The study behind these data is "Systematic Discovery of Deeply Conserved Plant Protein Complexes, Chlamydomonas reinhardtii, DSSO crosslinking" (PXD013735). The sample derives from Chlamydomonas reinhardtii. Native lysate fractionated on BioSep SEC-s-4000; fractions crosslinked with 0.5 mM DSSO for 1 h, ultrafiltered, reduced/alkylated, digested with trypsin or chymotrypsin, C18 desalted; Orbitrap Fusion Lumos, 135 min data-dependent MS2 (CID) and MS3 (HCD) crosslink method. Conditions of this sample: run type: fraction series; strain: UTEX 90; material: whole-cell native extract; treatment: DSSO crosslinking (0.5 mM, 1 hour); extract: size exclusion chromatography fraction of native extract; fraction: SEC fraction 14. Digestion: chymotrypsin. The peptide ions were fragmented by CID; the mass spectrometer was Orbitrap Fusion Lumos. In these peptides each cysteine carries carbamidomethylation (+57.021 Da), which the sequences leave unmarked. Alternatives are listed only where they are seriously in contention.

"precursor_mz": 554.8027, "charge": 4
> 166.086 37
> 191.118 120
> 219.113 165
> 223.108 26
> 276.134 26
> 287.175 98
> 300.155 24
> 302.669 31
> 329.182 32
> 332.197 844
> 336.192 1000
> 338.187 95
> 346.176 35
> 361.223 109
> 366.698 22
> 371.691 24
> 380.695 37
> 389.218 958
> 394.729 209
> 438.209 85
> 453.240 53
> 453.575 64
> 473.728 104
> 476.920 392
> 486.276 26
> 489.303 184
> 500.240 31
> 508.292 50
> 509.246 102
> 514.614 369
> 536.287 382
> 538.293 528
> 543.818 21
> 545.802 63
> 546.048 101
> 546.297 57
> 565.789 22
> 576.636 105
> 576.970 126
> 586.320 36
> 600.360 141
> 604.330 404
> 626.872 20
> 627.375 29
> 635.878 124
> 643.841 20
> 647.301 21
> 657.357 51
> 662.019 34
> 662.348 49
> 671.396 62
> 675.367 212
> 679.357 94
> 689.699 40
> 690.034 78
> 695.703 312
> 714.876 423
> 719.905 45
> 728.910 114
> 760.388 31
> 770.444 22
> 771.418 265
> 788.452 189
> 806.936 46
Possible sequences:
- AGKDTSSLDAAIRAALADGKATL, probability 99%
Molecular formula: C93H162N28O34; Monoisotopic mass: 2215.1808 Da; Mass error: +0.4 ppm; Explained intensity: 56%; Backbone bonds with an ion: 14 of 22; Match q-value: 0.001; Protein match: Fe-assimilating protein 1 (h43, Q9LD42); Protein's organism: Chlamydomonas reinhardtii; Observed mass: 2215.182 Da; Order not fixed by the main ion series: A1-S7, G19-A21
Ions assigned: 300.155 internal LDA | 302.669 y6 2+ | 329.182 y7-H2O 2+ | 338.187 y7 2+ | 371.691 b8-H2O 2+ | 380.695 b8 2+ | 394.729 y8 2+ | 438.209 b9 2+ | 453.240 b14 3+ | 453.575 b14 3+ M+1 | 473.728 b10 2+ | 476.920 b15 3+ | 486.276 y15 3+ | 489.303 y5 | 500.240 b11-H2O 2+ | 509.246 b11 2+ | 514.614 b16 3+ | 538.293 b17 3+ | 543.818 y11 2+ | 565.789 b12 2+ | 576.636 b18 3+ | 576.970 b18 3+ M+1 | 586.320 y6-H2O | 600.360 y12 2+ | 604.330 y6 | 626.872 y13-H2O 2+ | 627.375 y13-H2O 2+ M+1 | 635.878 y13 2+ | 643.841 b13 2+ | 647.301 b7 | 657.357 y7-H2O | 662.019 b21 3+ | 662.348 b21 3+ M+1 | 671.396 y14 2+ | 675.367 y7 | 679.357 b14 2+ | 695.703 b22 3+ | 714.876 b15 2+ | 719.905 y15-H2O 2+ | 728.910 y15 2+ | 760.388 b8 | 770.444 y8-H2O | 771.418 b16 2+ | 788.452 y8 | 806.936 b17 2+